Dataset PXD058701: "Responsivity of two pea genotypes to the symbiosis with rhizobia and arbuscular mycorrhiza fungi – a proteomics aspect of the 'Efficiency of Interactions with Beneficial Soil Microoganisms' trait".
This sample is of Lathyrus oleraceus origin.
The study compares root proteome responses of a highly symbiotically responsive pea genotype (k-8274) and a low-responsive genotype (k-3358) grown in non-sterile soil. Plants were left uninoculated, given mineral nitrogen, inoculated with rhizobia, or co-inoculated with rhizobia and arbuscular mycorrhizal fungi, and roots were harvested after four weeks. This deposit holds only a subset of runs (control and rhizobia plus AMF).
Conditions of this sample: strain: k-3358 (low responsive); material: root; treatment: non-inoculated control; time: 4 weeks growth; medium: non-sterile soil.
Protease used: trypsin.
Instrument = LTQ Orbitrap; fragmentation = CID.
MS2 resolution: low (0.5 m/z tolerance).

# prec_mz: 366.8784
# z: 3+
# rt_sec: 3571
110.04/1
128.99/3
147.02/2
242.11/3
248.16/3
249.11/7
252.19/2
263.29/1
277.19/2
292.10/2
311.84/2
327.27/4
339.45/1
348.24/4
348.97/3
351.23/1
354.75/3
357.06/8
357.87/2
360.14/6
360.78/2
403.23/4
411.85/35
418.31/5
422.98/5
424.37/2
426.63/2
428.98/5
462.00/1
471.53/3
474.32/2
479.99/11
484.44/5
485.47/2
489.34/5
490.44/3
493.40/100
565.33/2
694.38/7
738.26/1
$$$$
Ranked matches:
#1 IYKEFGITK, 99%
Molecular formula: C53H83N11O14; Error: +1.2 ppm; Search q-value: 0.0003
Peak assignments: 493.40: y8^2+, 411.85: y7^2+, 249.11: a2, 694.38: y6, 418.31: y4, 248.16: y2, 277.19: b2, 565.33: y5